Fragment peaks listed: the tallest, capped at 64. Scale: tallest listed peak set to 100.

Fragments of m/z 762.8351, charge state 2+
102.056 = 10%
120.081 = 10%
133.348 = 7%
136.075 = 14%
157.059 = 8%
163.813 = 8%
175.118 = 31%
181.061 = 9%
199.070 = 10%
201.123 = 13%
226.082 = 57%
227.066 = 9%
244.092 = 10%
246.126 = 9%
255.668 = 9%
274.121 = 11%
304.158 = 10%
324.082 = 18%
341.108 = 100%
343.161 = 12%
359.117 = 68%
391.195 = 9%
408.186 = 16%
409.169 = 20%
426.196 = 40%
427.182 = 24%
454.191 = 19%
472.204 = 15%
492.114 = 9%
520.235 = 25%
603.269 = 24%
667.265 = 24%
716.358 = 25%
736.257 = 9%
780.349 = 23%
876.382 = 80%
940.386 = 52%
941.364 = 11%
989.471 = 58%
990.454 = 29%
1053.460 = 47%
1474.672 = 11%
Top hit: ENDILC[Carbamidomethyl]LM[Oxidation]ESER, probability 0.99
Elemental formula: C60H101N17O25S2
Calculated monoisotopic mass: 1523.6596 Da
Precursor mass error: -2.6 ppm
Intensity explained: 73%
Protein: Ribosomal 40S subunit protein S28B (DASC09_003420, A0AAV5QEH0)
Measured neutral mass: 1523.656 Da
Matched peaks:
102.056  a1
175.118  y1
226.082  b2-H2O
227.066  b2-NH3
244.092  b2
246.126  LC[Carbamidomethyl]-CO internal
274.121  LC[Carbamidomethyl] internal
304.158  y2
341.108  b3-H2O
343.161  NDI internal
359.117  b3
391.195  y3
454.191  b4-H2O
472.204  b4
520.235  y4
603.269  y5-CH4SO
667.265  y5
716.358  y6-CH4SO
780.349  y6
876.382  y7-CH4SO
940.386  y7
989.471  y8-CH4SO
1053.460  y8

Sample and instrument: organism=Saccharomycopsis capsularis. Enzyme: trypsin. The measurements used Q Exactive as the mass spectrometer and HCD for fragmentation.